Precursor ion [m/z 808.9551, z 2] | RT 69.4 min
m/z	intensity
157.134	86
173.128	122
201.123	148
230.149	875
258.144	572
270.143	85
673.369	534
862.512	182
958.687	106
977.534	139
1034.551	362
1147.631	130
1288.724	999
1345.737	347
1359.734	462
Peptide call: TVAPTLD(cam)TFLNVIR
Probability: 40%
Precursor neutral mass: 1615.896 Da
Assignments: 173.13 [a_2], 201.12 [b_2], 270.14 [int APT], 673.37 [y_11++], 862.51 [y_7], 1034.55 [y_8], 1147.63 [y_9], 1345.74 [y_11]

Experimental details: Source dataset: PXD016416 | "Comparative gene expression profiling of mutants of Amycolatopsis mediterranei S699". The origin of the sample is Amycolatopsis mediterranei S699. Sample details: material: cells. The proteins had been digested by trypsin. Spectra were acquired on Q Exactive.